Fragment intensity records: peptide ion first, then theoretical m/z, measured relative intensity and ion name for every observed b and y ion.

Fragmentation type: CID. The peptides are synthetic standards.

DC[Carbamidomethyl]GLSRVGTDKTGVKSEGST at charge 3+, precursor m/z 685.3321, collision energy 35
[276.0649,194] <b_2>
[333.0863,250] <b_3>
[345.1554,28] <b_6++>
[446.1704,83] <b_4>
[473.7242,28] <b_9++>
[480.1936,55] <y_5>
[497.2642,500] <y_10++>
[531.2377,28] <b_10++>
[533.2025,55] <b_5>
[554.7776,55] <y_11++>
[595.2852,111] <b_11++>
[605.3015,55] <y_12++>
[608.2886,388] <y_6>
[633.8123,194] <y_13++>
[645.8090,943] <b_12++>
[674.3197,361] <b_13++>
[689.3035,166] <b_6>
[707.3570,139] <y_7>
[723.8539,111] <b_14++>
[761.3970,139] <y_15++>
[764.3785,721] <y_8>
[787.9014,444] <b_15++>
[788.3719,500] <b_7>
[804.9130,444] <y_16++>
[831.4174,222] <b_16++>
[845.3934,139] <b_8>
[861.4550,250] <y_17++>
[865.4261,971] <y_9>
[889.9658,999] <y_18++>
[895.9387,222] <b_17++>
[924.4495,444] <b_18++>
[946.4411,222] <b_9>
[967.9655,749] <b_19++>
[969.9811,28] <y_19++>
[993.5211,139] <y_10>
[1061.4680,666] <b_10>
[1189.5630,139] <b_11>

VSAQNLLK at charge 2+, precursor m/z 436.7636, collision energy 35
[147.1128,90] <y_1>
[187.1077,310] <b_2>
[260.1969,100] <y_2>
[343.7134,110] <y_6++>
[373.2809,40] <y_3>
[386.2034,40] <b_4>
[387.2294,100] <y_7++>
[487.3239,100] <y_4>
[613.3304,50] <b_6>
[615.3824,180] <y_5>
[686.4196,999] <y_6>
[726.4145,80] <b_7>
[773.4516,500] <y_7>

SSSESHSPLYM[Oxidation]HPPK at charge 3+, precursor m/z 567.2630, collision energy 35
[175.0713,30] <b_2>
[244.1656,50] <y_2>
[341.2183,310] <y_3>
[391.1460,10] <b_4>
[394.6916,20] <y_6++>
[478.1780,30] <b_5>
[499.7600,40] <y_8++>
[538.2382,150] <b_10++>
[543.2761,90] <y_9++>
[611.8055,90] <y_10++>
[615.2369,20] <b_6>
[625.3126,40] <y_5>
[655.3215,200] <y_11++>
[680.2853,370] <b_12++>
[702.2689,30] <b_7>
[719.8428,200] <y_12++>
[728.8117,20] <b_13++>
[763.3588,999] <y_13++>
[777.3381,20] <b_14++>
[788.3760,70] <y_6>
[806.8749,110] <y_14++>
[912.4058,30] <b_9>
[998.5128,40] <y_8>
[1085.5448,10] <y_9>
[1222.5045,30] <b_11>

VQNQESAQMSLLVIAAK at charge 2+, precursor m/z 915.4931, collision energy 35
[289.1870,140] <y_3>
[342.1772,20] <b_3>
[402.2711,320] <y_4>
[470.2358,110] <b_4>
[501.3395,230] <y_5>
[599.2784,230] <b_5>
[614.4236,220] <y_6>
[616.3575,30] <y_12++>
[686.3104,40] <b_6>
[727.5076,160] <y_7>
[744.9081,30] <y_14++>
[757.3475,120] <b_7>
[801.9296,569] <y_15++>
[814.5397,509] <y_8>
[865.9589,70] <y_16++>
[885.4061,290] <b_8>
[945.5801,609] <y_9>
[1016.4466,140] <b_9>
[1073.6387,639] <y_10>
[1103.4786,50] <b_10>
[1144.6758,440] <y_11>
[1216.5626,120] <b_11>
[1231.7079,999] <y_12>
[1329.6467,210] <b_12>
[1360.7505,470] <y_13>
[1428.7151,320] <b_13>
[1488.8091,160] <y_14>
[1541.7992,290] <b_14>
[1602.8519,270] <y_15>
[1612.8363,70] <b_15>
[1683.8734,50] <b_16>

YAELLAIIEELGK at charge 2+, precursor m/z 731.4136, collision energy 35
[235.1077,50] <b_2>
[317.2183,50] <y_3>
[364.1503,120] <b_3>
[446.2609,210] <y_4>
[477.2344,190] <b_4>
[575.3035,410] <y_5>
[590.3184,370] <b_5>
[614.3634,40] <y_11++>
[661.3555,470] <b_6>
[688.3876,569] <y_6>
[774.4396,400] <b_7>
[801.4716,589] <y_7>
[872.5088,999] <y_8>
[887.5237,310] <b_8>
[985.5928,450] <y_9>
[1016.5663,220] <b_9>
[1098.6769,150] <y_10>
[1145.6089,110] <b_10>
[1227.7195,130] <y_11>
[1258.6929,250] <b_11>
[1315.7144,70] <b_12>

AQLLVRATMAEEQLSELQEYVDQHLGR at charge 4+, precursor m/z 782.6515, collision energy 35
[242.4612,10] <y_6+++>
[313.1870,51] <b_3>
[329.8384,20] <y_8+++>
[341.2239,41] <b_6++>
[345.2245,20] <y_3>
[363.1881,10] <y_6++>
[376.7425,10] <b_7++>
[412.7223,20] <y_7++>
[426.2711,31] <b_4>
[427.2664,51] <b_8++>
[482.2834,71] <y_4>
[492.7866,31] <b_9++>
[494.2540,20] <y_8++>
[496.2477,20] <y_12+++>
[525.3395,41] <b_5>
[528.3051,51] <b_10++>
[558.7753,51] <y_9++>
[562.9531,31] <y_14+++>
[592.8264,122] <b_11++>
[605.6392,51] <y_15+++>
[610.3420,61] <y_5>
[622.8046,92] <y_10++>
[648.6534,71] <y_16+++>
[657.3477,112] <b_12++>
[679.3466,163] <y_11++>
[681.4406,61] <b_6>
[691.6676,41] <y_17+++>
[715.3467,112] <y_18+++>
[721.3770,245] <b_13++>
[725.3689,153] <y_6>
[743.8679,184] <y_12++>
[752.4777,82] <b_7>
[759.0269,163] <y_19+++>
[787.3839,61] <y_13++>
[792.7094,10] <y_20+++>
[816.3884,41] <y_21+++>
[821.4351,92] <b_15++>
[824.4373,71] <y_7>
[843.9259,347] <y_14++>
[853.5254,82] <b_8>
[868.4221,102] <y_22+++>
[885.9564,41] <b_16++>
[901.4449,357] <y_23+++>
[907.9552,204] <y_15++>
[928.4604,31] <b_24+++>
[939.1396,530] <y_24+++>
[942.4984,122] <b_17++>
[966.1552,82] <b_25+++>
[972.4765,326] <y_16++>
[976.8343,999] <y_25+++>
[984.5659,102] <b_9>
[985.1623,112] <b_26+++>
[987.5007,92] <y_8>
[1006.5277,51] <b_18++>
[1019.5205,51] <y_26+++>
[1036.9978,255] <y_17++>
[1055.6030,102] <b_10>
[1071.0490,41] <b_19++>
[1072.5164,265] <y_18++>
[1116.5432,92] <y_9>
[1138.0366,51] <y_19++>
[1184.6456,51] <b_11>
[1188.5604,31] <y_20++>
[1224.0790,10] <y_21++>
[1313.6882,31] <b_12>
[1441.7468,10] <b_13>

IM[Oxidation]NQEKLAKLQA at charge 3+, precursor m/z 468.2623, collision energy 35
[218.1135,10] <y_2>
[261.1267,50] <b_2>
[322.2105,40] <y_6++>
[331.1976,20] <y_3>
[375.1697,40] <b_3>
[380.6866,20] <b_6++>
[386.2580,40] <y_7++>
[437.2286,50] <b_7++>
[450.7793,30] <y_8++>
[459.2926,70] <y_4>
[472.7471,20] <b_8++>
[503.2282,30] <b_4>
[514.8086,20] <y_9++>
[530.3297,160] <y_5>
[536.7946,30] <b_9++>
[571.8300,829] <y_10++>
[593.3367,50] <b_10++>
[632.2708,80] <b_5>
[643.4138,150] <y_6>
[645.3477,999] <y_11++>
[657.3659,70] <b_11++>
[760.3658,40] <b_6>
[771.5087,20] <y_7>
[944.4870,10] <b_8>